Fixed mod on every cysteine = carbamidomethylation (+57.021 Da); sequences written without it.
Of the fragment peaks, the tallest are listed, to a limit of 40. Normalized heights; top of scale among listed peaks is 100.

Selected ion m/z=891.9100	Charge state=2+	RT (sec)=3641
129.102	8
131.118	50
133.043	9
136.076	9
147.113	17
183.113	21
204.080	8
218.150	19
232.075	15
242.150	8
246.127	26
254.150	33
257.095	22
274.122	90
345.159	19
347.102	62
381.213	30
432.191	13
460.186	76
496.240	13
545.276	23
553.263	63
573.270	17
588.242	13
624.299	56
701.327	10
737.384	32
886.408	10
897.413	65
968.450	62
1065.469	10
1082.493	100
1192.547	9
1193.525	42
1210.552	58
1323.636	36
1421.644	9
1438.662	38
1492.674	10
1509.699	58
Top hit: LCADLQNACLAGDYAK
Reliability: 99%
PTMs: only the fixed ones
Molecular formula: C74H119N21O26S2
Calculated mass: 1781.8077 Da
Intensity explained: 89%
Cleavages seen: 14 of 15
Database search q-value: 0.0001
Protein: 4-hydroxy-tetrahydrodipicolinate synthase (dapA, A0A3G8M6E5)
Location: 217-232
Explained peaks:
129.102 y1-H2O
133.043 imm C(cam)
136.076 imm Y
147.113 y1
204.080 int CA-CO
218.150 y2
232.075 int CA
242.150 int LQ
246.127 a2
274.122 b2
345.159 b3
347.102 int CAD
381.213 y3
432.191 a4
460.186 b4
496.240 y4
545.276 a5
553.263 y5
573.270 b5
624.299 y6
701.327 b6
737.384 y7
886.408 b8
897.413 y8
968.450 y9
1065.469 y10-NH3
1082.493 y10
1192.547 y11-H2O
1193.525 y11-NH3
1210.552 y11
1323.636 y12
1421.644 y13-NH3
1438.662 y13
1492.674 y14-NH3
1509.699 y14

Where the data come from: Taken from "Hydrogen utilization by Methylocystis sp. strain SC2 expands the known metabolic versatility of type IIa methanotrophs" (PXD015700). Taxonomy: Methylocystis hydrogenophila. Recorded for this sample: strain: SC2; material: cells. Proteins were digested with trypsin. Analysis was carried out on Q Exactive.